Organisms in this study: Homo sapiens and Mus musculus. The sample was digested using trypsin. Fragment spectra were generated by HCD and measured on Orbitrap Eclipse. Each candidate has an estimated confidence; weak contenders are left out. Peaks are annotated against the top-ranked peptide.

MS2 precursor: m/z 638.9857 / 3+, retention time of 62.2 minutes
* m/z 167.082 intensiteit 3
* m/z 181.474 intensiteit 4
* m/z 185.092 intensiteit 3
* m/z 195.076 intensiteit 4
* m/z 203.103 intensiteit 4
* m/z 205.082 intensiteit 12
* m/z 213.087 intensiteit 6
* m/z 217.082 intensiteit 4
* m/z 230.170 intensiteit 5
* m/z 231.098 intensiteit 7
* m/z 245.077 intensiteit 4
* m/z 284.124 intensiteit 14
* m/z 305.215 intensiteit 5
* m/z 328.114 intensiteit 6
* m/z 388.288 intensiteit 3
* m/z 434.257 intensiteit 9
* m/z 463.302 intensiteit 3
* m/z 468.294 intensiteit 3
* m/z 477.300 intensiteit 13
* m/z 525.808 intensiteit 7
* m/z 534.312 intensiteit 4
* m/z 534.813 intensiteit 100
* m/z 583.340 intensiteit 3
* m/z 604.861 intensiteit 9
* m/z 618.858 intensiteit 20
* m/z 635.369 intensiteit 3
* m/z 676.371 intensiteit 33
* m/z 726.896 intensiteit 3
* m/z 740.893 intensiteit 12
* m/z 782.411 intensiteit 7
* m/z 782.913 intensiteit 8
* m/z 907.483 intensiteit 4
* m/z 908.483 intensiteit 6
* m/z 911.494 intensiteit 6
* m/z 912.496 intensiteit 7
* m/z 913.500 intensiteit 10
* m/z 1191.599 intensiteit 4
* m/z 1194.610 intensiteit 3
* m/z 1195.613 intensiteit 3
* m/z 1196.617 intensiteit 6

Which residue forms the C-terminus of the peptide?
It is aspartate (D).

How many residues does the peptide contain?
12 amino acid residues.

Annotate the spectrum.
internal DP-CO: 185.092
internal ET-CO: 203.103
y2: 205.082
internal DP: 213.087
internal DE-CO: 217.082
internal ET: 231.098
internal DE: 245.077
internal DPA: 284.124
intact tag: 305.215
b1: 434.257
b3-H2O++: 468.294
b3++: 477.300
b4-H2O++: 525.808
b4++: 534.813
b5++: 583.340
b6++: 618.858
internal SK[TMTpro]D: 635.369
b7++: 676.371
b8++: 740.893
b9-H2O++: 782.411
b9-H2O++ isotope: 782.913

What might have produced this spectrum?
[TMTpro]-ESK[TMTpro]DPADETEAD - 99%

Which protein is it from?
Stathmin (STMN1, P16949, Homo sapiens), residues 138 to 149; the same sequence is also encoded elsewhere (other genes: 1).